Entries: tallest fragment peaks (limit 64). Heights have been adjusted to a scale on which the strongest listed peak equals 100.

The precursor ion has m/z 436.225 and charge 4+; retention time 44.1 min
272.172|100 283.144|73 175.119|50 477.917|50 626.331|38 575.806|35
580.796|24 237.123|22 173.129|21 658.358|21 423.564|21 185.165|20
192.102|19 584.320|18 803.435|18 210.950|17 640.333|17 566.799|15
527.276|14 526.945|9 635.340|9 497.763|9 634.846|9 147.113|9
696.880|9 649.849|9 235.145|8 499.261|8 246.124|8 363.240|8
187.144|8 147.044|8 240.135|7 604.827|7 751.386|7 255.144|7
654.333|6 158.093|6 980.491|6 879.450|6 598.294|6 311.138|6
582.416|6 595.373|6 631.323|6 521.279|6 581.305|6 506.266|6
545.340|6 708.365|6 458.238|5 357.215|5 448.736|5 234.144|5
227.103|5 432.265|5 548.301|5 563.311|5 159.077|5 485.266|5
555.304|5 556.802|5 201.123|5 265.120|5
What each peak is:
175.12 → y_1
272.17 → y_2
458.24 → y_4
584.32 → y_11++
634.85 → y_12++
423.56 → y_12+++
477.92 → y_13+++
526.95 → y_14+++
311.14 → b_2
158.09 → y_1-NH3
255.14 → y_2-NH3
192.10 → y_3-H2O++
654.33 → y_6-NH3
751.39 → y_7-NH3
497.76 → y_9-NH3++
575.81 → y_11-NH3++
626.33 → y_12-NH3++
283.14 → a_2
159.08 → int. TG
227.10 → int. EP
237.12 → int. YT-CO
265.12 → int. YT
527.28 → y_14+++ isotope
Leading candidate: YFYTGVSRPGRGEPR
Confidence: 99%
Competing matches: none
Modifications: none; Elemental formula: C78H116N24O22; Monoisotopic mass: 1740.8696 Da; Bond coverage: 7 of 14; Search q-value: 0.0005; Precursor neutral mass: 1740.871 Da; Order taken from the database: G5-R11, G12-E13

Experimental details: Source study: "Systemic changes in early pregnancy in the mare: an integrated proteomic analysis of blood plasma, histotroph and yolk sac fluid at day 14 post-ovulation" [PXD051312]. The origin of the sample is Equus caballus. Digested with trypsin. Frag. method: HCD.